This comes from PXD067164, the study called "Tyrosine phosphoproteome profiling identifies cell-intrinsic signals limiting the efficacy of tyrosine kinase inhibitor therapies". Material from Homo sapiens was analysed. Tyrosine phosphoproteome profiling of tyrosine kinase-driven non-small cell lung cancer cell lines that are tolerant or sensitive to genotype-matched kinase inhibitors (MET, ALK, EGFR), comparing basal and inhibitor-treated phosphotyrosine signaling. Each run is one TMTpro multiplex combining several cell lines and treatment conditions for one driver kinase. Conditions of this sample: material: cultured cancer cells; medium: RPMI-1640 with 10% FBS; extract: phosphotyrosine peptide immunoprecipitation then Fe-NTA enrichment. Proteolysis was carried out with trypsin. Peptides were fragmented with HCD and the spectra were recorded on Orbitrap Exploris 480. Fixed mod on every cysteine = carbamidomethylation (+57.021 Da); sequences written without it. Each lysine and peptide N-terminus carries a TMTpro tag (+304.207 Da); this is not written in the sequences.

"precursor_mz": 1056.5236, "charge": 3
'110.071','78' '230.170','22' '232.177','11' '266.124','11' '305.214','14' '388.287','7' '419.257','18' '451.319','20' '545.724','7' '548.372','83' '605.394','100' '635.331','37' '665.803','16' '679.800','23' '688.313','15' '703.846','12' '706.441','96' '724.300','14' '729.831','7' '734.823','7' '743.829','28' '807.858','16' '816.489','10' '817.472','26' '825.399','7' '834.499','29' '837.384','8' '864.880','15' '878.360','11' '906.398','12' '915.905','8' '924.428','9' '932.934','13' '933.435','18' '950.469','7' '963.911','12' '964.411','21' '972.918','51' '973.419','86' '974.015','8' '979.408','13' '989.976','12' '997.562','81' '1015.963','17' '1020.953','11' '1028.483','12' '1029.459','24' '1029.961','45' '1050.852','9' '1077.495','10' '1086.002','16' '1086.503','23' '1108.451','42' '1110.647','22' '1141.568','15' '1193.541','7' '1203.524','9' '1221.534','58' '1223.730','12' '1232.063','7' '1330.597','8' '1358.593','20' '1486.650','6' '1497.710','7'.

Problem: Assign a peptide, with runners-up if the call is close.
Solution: NTDY(ph)TELHQQNTDLIYQTGPK (very high, 99%)

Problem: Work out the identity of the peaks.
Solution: 605.394 -> y3; 706.441 -> y4; 973.419 -> b13^2+ isotope; 548.372 -> y2; 997.562 -> y6; 110.071 -> immonium H; 1221.534 -> b7; 972.918 -> b13^2+; 1029.961 -> b14^2+ isotope; 1108.451 -> b6; 635.331 -> b3; 834.499 -> y5; 743.829 -> b9^2+; 817.472 -> y5-NH3; 1029.459 -> b14^2+; 1086.503 -> b15^2+ isotope; 679.800 -> b8^2+; 1110.647 -> y7; 964.411 -> b13-NH3^2+; 451.319 -> y1; 1358.593 -> b8; 419.257 -> b1; 807.858 -> b10^2+; 1086.002 -> b15^2+; 864.880 -> b11^2+; 305.214 -> whole tag; 979.408 -> b5; 963.911 -> b13-H2O^2+; 1223.730 -> y8; 906.398 -> b12-H2O^2+; 266.124 -> int HQ; 1020.953 -> b14-NH3^2+; 878.360 -> b4; 1077.495 -> b15-NH3^2+; 816.489 -> y5-H2O; 1050.852 -> p-NH3^3+; 1203.524 -> b7-H2O; 974.015 -> y14^2+; 1330.597 -> a8; 1193.541 -> a7; 734.823 -> b9-H2O^2+; 1486.650 -> b9

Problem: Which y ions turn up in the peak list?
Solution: y1, y2, y3, y4, y5, y6, y7, y8 and y14.

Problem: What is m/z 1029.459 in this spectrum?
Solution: Identity of m/z 1029.459: b14^2+ - the first 14 residues (NTDYTELHQQNTDL), charge 2+.